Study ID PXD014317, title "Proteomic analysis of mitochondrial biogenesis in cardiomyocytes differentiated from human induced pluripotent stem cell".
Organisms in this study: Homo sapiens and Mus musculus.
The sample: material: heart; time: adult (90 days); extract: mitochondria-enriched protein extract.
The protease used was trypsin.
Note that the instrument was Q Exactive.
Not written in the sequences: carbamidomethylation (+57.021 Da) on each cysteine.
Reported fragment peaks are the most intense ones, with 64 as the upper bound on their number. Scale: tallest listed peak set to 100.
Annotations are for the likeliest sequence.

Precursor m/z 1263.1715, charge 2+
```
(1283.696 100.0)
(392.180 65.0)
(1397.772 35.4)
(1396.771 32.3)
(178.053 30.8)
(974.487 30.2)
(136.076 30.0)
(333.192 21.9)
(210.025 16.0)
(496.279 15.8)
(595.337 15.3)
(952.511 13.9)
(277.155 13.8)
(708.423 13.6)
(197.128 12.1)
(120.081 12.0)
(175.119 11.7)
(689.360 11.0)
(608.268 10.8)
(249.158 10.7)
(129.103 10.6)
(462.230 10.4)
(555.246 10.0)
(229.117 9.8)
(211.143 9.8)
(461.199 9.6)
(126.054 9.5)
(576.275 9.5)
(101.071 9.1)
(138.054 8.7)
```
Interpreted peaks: [(101.071, "imm Q"), (120.081, "imm F"), (129.103, "y1-H2O"), (136.076, "imm Y"), (197.128, "internal PV"), (211.143, "internal IP"), (229.117, "internal DL"), (249.158, "a2"), (277.155, "b2"), (333.192, "y2"), (392.180, "b3"), (462.230, "internal SFQV"), (555.246, "internal YDLY"), (576.275, "y5"), (689.360, "y6"), (974.487, "y9"), (1283.696, "y12"), (1396.771, "y13"), (1397.772, "y13 13C")]
Top hit: LYDLYSFQVIPVIGEVIAGDWK
Reliability: medium
Also possible: LYDLYSFQVIPVLGEVIAGDWK (very low)
Measured neutral mass: 2524.328 Da